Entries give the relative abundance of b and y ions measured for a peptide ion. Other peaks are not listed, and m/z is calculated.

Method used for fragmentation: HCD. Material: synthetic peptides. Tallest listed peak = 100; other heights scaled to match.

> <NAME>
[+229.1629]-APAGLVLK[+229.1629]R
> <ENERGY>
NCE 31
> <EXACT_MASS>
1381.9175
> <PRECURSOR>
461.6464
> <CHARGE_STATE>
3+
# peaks
picco 175.119: 37 (y(1));
picco 266.692: 2 (y(2)(2+));
picco 301.207: 31 (b(1));
picco 323.234: 4 (y(3)(2+));
picco 372.768: 4 (y(4)(2+));
picco 429.310: 3 (y(5)(2+));
picco 469.297: 3 (b(3));
picco 493.340: 2 (y(7)(2+));
picco 526.319: 37 (b(4));
picco 532.377: 2 (y(2));
picco 541.866: 100 (y(8)(2+));
picco 604.910: 55 (b(8)(2+));
picco 639.403: 45 (b(5));
picco 645.461: 3 (y(3));
picco 738.471: 16 (b(6));
picco 744.529: 2 (y(4));
picco 851.555: 3 (b(7));
picco 914.635: 2 (y(6));
picco 985.672: 2 (y(7));
picco 1082.725: 2 (y(8))
END

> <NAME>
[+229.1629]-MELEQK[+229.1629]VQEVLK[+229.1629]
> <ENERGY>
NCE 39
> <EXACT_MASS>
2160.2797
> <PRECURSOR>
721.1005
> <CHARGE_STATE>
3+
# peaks
picco 361.211: 41 (b(1));
picco 376.276: 100 (y(1));
picco 472.803: 4 (y(6)(2+));
picco 489.360: 71 (y(2));
picco 490.253: 67 (b(2));
picco 588.428: 51 (y(3));
picco 603.337: 31 (b(3));
picco 609.352: 89 (b(6)(2+));
picco 651.431: 21 (y(7)(2+));
picco 658.886: 53 (b(7)(2+));
picco 717.471: 39 (y(4));
picco 722.915: 49 (b(8)(2+));
picco 732.380: 43 (b(4));
picco 779.982: 18 (y(9)(2+));
picco 787.437: 85 (b(9)(2+));
picco 836.524: 26 (y(10)(2+));
picco 836.971: 53 (b(10)(2+));
picco 845.529: 49 (y(5));
picco 860.439: 19 (b(5));
picco 893.513: 21 (b(11)(2+));
picco 901.045: 21 (y(11)(2+));
picco 944.598: 26 (y(6));
picco 1316.765: 2 (b(7));
picco 1444.823: 2 (b(8))
END

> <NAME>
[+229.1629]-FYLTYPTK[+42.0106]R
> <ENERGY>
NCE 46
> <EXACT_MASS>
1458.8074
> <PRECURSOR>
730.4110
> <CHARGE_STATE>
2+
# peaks
picco 175.119: 94 (y(1));
picco 345.224: 15 (y(2));
picco 377.239: 100 (b(1));
picco 446.272: 3 (y(3));
picco 540.302: 56 (b(2));
picco 543.325: 16 (y(4));
picco 653.386: 26 (b(3));
picco 706.388: 5 (y(5));
picco 754.434: 13 (b(4));
picco 807.436: 2 (y(6));
picco 920.520: 2 (y(7));
picco 1083.583: 1 (y(8))
END

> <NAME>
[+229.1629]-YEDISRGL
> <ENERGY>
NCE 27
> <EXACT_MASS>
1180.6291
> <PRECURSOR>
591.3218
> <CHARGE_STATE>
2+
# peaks
picco 132.102: 3 (y(1));
picco 189.123: 13 (y(2));
picco 345.224: 2 (y(3));
picco 393.234: 9 (b(1));
picco 432.257: 4 (y(4));
picco 497.264: 55 (b(6)(2+));
picco 522.276: 9 (b(2));
picco 525.775: 9 (b(7)(2+));
picco 545.341: 88 (y(5));
picco 637.303: 100 (b(3));
picco 660.367: 9 (y(6));
picco 750.387: 12 (b(4))
END

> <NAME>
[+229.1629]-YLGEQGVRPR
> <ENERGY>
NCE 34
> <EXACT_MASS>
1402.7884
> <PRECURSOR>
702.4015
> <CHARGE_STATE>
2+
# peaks
picco 175.119: 8 (y(1));
picco 272.172: 85 (y(2));
picco 393.234: 100 (b(1));
picco 428.273: 8 (y(3));
picco 506.318: 54 (b(2));
picco 563.339: 23 (b(3));
picco 566.819: 54 (b(8)(2+));
picco 584.363: 15 (y(5));
picco 615.346: 23 (b(9)(2+));
picco 692.382: 92 (b(4));
picco 712.421: 62 (y(6));
picco 820.440: 23 (b(5));
picco 841.464: 8 (y(7));
picco 877.462: 23 (b(6));
picco 898.485: 46 (y(8));
picco 976.530: 23 (b(7));
picco 1011.569: 38 (y(9));
picco 1132.631: 31 (b(8))
END

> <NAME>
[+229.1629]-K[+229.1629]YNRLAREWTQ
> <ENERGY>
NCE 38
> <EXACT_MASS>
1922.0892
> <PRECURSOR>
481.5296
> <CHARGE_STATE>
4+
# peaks
picco 147.076: 100 (y(1));
picco 248.124: 25 (y(2));
picco 294.218: 21 (b(1)(2+));
picco 340.883: 35 (b(4)(3+));
picco 375.749: 14 (b(2)(2+));
picco 378.578: 4 (b(5)(3+));
picco 402.257: 11 (b(6)(3+));
picco 432.771: 23 (b(3)(2+));
picco 434.203: 5 (y(3));
picco 454.291: 21 (b(7)(3+));
picco 497.305: 39 (b(8)(3+));
picco 510.821: 7 (b(4)(2+));
picco 559.331: 19 (b(9)(3+));
picco 593.014: 19 (b(10)(3+));
picco 602.882: 7 (b(6)(2+));
picco 668.841: 5 (y(10)(2+));
picco 790.384: 7 (y(6));
picco 903.468: 14 (y(7))
END

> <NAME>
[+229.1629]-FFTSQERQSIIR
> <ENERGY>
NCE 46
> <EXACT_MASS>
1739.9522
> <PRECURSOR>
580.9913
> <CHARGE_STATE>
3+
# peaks
picco 175.119: 100 (y(1));
picco 288.203: 15 (y(2));
picco 377.239: 69 (b(1));
picco 386.743: 7 (y(6)(2+));
picco 401.287: 13 (y(3));
picco 488.319: 22 (y(4));
picco 515.294: 1 (y(8)(2+));
picco 524.307: 44 (b(2));
picco 558.810: 2 (y(9)(2+));
picco 563.298: 11 (b(7)(2+));
picco 609.333: 2 (y(10)(2+));
picco 616.378: 21 (y(5));
picco 625.355: 23 (b(3));
picco 627.327: 5 (b(8)(2+));
picco 670.843: 10 (b(9)(2+));
picco 682.868: 4 (y(11)(2+));
picco 712.387: 12 (b(4));
picco 727.385: 2 (b(10)(2+));
picco 783.927: 2 (b(11)(2+));
picco 840.445: 7 (b(5));
picco 969.488: 8 (b(6));
picco 1253.648: 1 (b(8))
END

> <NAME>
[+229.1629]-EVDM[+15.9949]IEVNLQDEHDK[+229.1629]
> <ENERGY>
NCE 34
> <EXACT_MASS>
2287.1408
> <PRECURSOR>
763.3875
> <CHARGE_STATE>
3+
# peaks
picco 314.684: 47 (y(3)(2+));
picco 359.213: 18 (b(1));
picco 376.276: 100 (y(1));
picco 379.206: 18 (y(4)(2+));
picco 436.719: 12 (y(5)(2+));
picco 458.281: 12 (b(2));
picco 491.303: 53 (y(2));
picco 500.749: 18 (y(6)(2+));
picco 557.291: 29 (y(7)(2+));
picco 573.308: 47 (b(3));
picco 614.312: 18 (y(8)(2+));
picco 628.362: 53 (y(3));
picco 663.846: 18 (y(9)(2+));
picco 720.344: 53 (b(4));
picco 757.404: 47 (y(4));
picco 833.428: 29 (b(5));
picco 872.431: 59 (y(5));
picco 962.470: 41 (b(6));
picco 1000.490: 35 (y(6));
picco 1061.539: 12 (b(7));
picco 1113.574: 12 (y(7));
picco 1175.582: 12 (b(8));
picco 1227.617: 12 (y(8))
END

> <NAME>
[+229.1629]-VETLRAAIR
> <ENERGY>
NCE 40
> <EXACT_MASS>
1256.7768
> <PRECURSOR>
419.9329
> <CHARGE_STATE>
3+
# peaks
picco 175.119: 100 (y(1));
picco 288.203: 11 (y(2));
picco 293.693: 4 (y(5)(2+));
picco 329.239: 46 (b(1));
picco 350.235: 6 (y(6)(2+));
picco 359.240: 25 (y(3));
picco 400.759: 23 (y(7)(2+));
picco 414.761: 37 (b(5)(2+));
picco 430.277: 78 (y(4));
picco 450.279: 18 (b(6)(2+));
picco 458.281: 77 (b(2));
picco 465.280: 12 (y(8)(2+));
picco 485.798: 23 (b(7)(2+));
picco 559.329: 54 (b(3));
picco 586.378: 1 (y(5));
picco 672.413: 11 (b(4));
picco 899.551: 6 (b(6));
picco 929.553: 3 (y(8));
picco 970.588: 2 (b(7))
END